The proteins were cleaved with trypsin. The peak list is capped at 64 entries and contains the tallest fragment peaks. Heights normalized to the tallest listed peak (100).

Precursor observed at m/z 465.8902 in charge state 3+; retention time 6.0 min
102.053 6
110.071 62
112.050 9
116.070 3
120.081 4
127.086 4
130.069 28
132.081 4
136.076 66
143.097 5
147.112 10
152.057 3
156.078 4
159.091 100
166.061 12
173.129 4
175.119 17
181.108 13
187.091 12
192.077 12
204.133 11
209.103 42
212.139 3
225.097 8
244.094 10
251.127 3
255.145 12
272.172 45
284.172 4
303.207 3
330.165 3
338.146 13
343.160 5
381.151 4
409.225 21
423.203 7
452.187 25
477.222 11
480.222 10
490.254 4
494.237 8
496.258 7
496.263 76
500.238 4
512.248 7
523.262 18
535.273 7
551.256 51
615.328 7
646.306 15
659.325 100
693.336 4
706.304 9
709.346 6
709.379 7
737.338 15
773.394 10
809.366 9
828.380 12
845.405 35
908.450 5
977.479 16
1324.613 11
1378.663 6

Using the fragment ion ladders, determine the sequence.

Precursor (3+) at m/z 465.8902: neutral mass 1394.649 Da.

The y series goes from the C-terminus, and its starting value is water plus a proton (19.018):
y1 175.119: +156.101 = R
y2 272.172: +97.053 = P
y3 409.225: +137.053 = H
y4 496.263: +87.038 = S
y5 659.325: +163.062 = Y
y6 845.405: +186.080 = W
y? 1324.613: +479.208 = unidentified residues
MH+ exceeds the last y ion by 71.04, corresponding to A

b series from the N-terminal end, starting value H+ (1.007):
b2 209.103: +208.096 = perhaps A + H (order unknown)
b3 338.146: +129.043 = E
b4 452.187: +114.041 = N
b5 551.256: +99.069 = V
b6 737.338: +186.082 = W

Across the two ladders, b 209.103 to the complement of y 1324.613: 137.05 = H

The peptide comes out as AHENVWYSHPR, calculated mass 1394.648 Da.

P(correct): 99%
Annotation: 659.33 = y(5) | 159.09 = imm W | 496.26 = y(4) | 136.08 = imm Y | 110.07 = imm H | 551.26 = b(5) | 272.17 = y(2) | 209.10 = b(2) | 845.41 = y(6) | 452.19 = b(4) | 409.23 = y(3) | 523.26 = a(5) | 175.12 = y(1) | 737.34 = b(6) | 181.11 = a(2) | 338.15 = b(3) | 255.15 = y(2)-NH3 | 828.38 = y(6)-NH3 | 1324.61 = y(10) | 244.09 = internal EN | 480.22 = internal HENV | 225.10 = internal SH | 423.20 = y(6)^2 | 102.05 = imm E | 343.16 = internal ENV | 381.15 = internal HEN | 330.17 = y(5)^2